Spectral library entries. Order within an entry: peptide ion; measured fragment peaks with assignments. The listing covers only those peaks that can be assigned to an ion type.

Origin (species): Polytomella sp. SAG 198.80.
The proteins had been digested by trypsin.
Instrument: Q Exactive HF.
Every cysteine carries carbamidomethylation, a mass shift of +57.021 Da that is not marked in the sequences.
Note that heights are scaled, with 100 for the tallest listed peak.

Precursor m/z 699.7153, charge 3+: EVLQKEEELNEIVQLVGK
```
201.122;18% [a_2],
204.133;12% [y_2],
228.132;10% [int(LN)],
229.116;8% [b_2],
242.148;8% [int(LQ)],
244.091;5% [int(NE)],
303.201;15% [y_3],
324.190;9% [b_3-18],
341.216;27% [int(VLQ)],
357.176;8% [int(ELN)],
416.284;17% [y_4],
454.300;5% [int(IVQL)],
470.258;6% [b_4],
499.288;5% [int(LQKE)],
516.228;7% [int(KEEE)],
527.318;17% [y_5-17],
544.340;26% [y_5],
643.410;100% [y_6],
671.328;9% [b_11^2+],
709.383;19% [b_6-18],
756.490;52% [y_7],
814.441;9% [y_14^2+],
885.536;33% [y_8],
967.466;56% [b_8-18],
985.481;52% [b_8],
999.577;42% [y_9],
1454.724;28% [b_12]
```
Estimated confidence: very high